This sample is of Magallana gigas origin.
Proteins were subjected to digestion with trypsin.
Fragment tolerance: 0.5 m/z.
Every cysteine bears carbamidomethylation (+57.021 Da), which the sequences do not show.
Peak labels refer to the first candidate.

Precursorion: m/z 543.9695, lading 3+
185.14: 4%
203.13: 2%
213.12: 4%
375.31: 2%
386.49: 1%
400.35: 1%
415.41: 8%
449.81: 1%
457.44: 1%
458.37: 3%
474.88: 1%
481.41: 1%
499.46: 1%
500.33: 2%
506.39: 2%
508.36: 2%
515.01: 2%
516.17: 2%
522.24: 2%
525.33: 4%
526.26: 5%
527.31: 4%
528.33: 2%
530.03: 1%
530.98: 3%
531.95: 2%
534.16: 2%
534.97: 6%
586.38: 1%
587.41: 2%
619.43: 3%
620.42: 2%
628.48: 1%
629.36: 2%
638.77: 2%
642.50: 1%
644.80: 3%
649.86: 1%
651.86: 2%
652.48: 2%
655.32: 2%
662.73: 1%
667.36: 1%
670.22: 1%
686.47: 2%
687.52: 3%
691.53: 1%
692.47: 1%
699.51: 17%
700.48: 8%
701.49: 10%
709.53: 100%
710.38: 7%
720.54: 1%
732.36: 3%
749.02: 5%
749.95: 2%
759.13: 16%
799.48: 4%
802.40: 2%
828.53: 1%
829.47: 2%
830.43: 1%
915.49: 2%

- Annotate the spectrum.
  y_6: 732.36
y_9^2 +VTK: 530.98
y_12^2 +DEL: 709.53
y_13^2 +V: 759.13
b_2 +IV: 213.12
a_2: 185.14

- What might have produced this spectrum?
  IVDELVTKLEDEVK (0.99)